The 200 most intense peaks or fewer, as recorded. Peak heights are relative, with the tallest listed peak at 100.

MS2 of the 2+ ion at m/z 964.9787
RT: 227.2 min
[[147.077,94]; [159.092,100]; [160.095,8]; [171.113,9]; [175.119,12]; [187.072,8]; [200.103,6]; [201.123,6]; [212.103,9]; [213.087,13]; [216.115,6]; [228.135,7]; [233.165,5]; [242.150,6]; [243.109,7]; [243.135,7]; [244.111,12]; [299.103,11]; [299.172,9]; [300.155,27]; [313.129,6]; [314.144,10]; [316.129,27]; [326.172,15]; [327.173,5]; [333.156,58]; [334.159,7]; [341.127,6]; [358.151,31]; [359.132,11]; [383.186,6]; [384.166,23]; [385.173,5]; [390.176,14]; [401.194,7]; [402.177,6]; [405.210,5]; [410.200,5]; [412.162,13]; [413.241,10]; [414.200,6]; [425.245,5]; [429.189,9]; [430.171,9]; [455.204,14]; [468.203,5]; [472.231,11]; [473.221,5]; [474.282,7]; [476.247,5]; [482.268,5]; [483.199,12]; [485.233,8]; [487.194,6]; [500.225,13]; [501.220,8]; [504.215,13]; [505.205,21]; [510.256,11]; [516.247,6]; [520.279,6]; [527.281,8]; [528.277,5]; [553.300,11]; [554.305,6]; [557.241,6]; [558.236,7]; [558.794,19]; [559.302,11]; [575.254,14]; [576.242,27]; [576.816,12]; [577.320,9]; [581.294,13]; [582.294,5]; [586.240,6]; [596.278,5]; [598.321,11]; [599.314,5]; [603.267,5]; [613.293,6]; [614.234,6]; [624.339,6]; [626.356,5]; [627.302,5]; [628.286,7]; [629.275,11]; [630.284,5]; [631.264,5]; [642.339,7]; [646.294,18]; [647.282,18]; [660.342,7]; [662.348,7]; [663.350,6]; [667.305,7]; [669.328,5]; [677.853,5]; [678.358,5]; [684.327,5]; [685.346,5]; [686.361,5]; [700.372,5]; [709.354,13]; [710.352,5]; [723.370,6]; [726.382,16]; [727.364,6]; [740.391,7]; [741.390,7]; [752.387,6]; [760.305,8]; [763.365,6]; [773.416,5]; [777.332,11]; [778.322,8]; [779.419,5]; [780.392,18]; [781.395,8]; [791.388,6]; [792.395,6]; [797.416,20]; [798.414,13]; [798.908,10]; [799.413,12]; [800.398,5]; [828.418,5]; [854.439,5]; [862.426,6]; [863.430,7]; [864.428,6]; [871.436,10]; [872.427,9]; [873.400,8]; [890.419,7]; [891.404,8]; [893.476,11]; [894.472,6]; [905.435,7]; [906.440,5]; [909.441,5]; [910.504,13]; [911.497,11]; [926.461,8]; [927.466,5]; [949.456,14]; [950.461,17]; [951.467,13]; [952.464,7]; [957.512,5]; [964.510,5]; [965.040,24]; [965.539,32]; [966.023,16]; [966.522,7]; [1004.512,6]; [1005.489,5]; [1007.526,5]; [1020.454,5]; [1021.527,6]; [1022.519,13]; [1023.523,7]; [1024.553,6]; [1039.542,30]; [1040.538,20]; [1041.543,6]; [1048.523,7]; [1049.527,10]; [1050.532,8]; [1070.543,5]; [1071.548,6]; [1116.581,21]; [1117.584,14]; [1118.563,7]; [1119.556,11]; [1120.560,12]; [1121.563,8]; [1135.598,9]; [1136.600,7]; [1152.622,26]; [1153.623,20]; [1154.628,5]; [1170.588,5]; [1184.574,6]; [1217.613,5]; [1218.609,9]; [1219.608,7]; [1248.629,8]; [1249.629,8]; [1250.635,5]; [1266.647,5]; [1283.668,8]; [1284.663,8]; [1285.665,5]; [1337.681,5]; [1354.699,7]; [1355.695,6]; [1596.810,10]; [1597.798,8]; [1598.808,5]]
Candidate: LGELNAQALELMAANGWQ
How sure: 99%
Molecular formula: C84H133N23O27S; Calculated monoisotopic mass: 1927.9462 Da; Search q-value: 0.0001; Stretches of unproven order: L1-G2
Interpreted peaks: y1+ (147.08) | imm. W (159.09) | imm. W M+1 (160.10) | b2+ (171.11) | int(GE) (187.07) | int(AQ) (200.10) | int(LN) (228.14) | int(ANG) (243.11) | int(EL) (243.14) | int(LNA) (299.17) | b3+ (300.16) | int(NAQ) (314.14) | y2-NH3+ (316.13) | y2+ (333.16) | y2+ M+1 (334.16) | int(NGW) (358.15) | y3+ (390.18) | b4+ (413.24) | int(GELN) (414.20) | int(ANGW) (429.19) | y4-NH3+ (487.19) | y4+ (504.22) | b5-NH3+ (510.26) | b5+ (527.28) | y5-NH3+ (558.24) | y5+ (575.25) | b6-NH3+ (581.29) | b6-NH3+ M+1 (582.29) | b6+ (598.32) | y6-NH3+ (629.28) | y6-NH3+ M+1 (630.28) | y6+ (646.29) | b7-NH3+ (709.35) | b7-NH3+ M+1 (710.35) | b7+ (726.38) | y7-NH3+ (760.31) | y7+ (777.33) | b8-NH3+ (780.39) | b8-NH3+ M+1 (781.40) | b8+ (797.42) | b8+ M+1 (798.41) | b8+ M+2 (799.41) | y8-NH3+ (873.40) | y8+ (890.42) | b9-NH3+ (893.48) | b9-NH3+ M+1 (894.47) | b9+ (910.50) | b10-H2O+ (1021.53) | b10-NH3+ (1022.52) | b10-NH3+ M+1 (1023.52) | b10+ (1039.54) | b10+ M+1 (1040.54) | b10+ M+2 (1041.54) | b11-NH3+ (1135.60) | b11-NH3+ M+1 (1136.60) | b11+ (1152.62) | b11+ M+1 (1153.62) | b11+ M+2 (1154.63) | b12-NH3+ (1266.65) | b12+ (1283.67) | b12+ M+1 (1284.66) | b12+ M+2 (1285.67) | b13-NH3+ (1337.68) | b13+ (1354.70) | b13+ M+1 (1355.70) | b16+ (1596.81)
Likely also present: IVSQLEDEGFVPDLVQAVSAESVATER, 3+, precursor 963.49. Ions: y1+ (175.12) | y3+ (405.21) | y4+ (476.25) | y6+ (662.35) | y7+ (791.39) | y8+ (862.43) | y9+ (949.46) | y10+ (1048.52) | b11+ (1217.61)

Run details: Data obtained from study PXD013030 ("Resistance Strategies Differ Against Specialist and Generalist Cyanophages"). Conditions of this sample: organism: Synechococcus; treatment: cyanophage infection. Enzyme: trypsin. Instrument: Q Exactive (fragmentation by HCD).